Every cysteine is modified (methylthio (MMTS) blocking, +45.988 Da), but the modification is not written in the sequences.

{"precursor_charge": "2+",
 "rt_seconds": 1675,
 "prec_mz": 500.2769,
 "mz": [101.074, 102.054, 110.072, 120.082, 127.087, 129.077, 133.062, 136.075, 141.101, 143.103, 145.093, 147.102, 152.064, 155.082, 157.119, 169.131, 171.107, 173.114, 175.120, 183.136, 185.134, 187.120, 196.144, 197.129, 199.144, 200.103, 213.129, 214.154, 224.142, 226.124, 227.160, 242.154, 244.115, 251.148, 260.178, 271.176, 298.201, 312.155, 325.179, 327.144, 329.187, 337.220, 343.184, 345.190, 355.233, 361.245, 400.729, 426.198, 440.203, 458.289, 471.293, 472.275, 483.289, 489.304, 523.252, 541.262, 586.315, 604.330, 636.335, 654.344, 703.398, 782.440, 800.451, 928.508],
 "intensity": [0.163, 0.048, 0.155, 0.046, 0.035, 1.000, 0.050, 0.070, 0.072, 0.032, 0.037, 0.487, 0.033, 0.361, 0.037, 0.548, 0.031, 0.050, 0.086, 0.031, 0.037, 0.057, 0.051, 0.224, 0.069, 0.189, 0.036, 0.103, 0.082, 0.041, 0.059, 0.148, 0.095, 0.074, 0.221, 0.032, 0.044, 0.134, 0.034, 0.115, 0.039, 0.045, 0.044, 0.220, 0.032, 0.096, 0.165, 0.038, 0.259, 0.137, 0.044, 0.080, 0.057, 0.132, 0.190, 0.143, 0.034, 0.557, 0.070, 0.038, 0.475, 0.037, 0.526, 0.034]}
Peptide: AGAPVDQTIK, 0.99
Mods: none
Elemental formula: C43H74N12O15
Calculated monoisotopic mass: 998.5397 Da
Error: -0.4 ppm
Intensity explained: 31%
Backbone bonds with an ion: 6 of 9
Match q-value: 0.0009
Measured neutral mass: 998.539 Da
Matched peaks:
b3: 200.10
int. PVD: 312.16
y3: 361.25
y7++: 400.73
y4-H2O: 471.29
y4-NH3: 472.28
y4: 489.30
int. PVDQT: 541.26
y5-H2O: 586.32
y5: 604.33
int. PVDQTI: 654.34
y6: 703.40
y7-H2O: 782.44
y7: 800.45
y9: 928.51

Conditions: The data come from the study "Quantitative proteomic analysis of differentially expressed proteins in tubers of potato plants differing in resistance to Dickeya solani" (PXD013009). The biological source of the sample is Solanum tuberosum. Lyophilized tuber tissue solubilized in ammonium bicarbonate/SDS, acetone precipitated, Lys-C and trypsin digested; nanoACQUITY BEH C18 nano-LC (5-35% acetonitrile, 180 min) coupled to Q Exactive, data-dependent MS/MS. Experimental condition: material: tuber tissue. Cleaved with trypsin. The instrument was Q Exactive.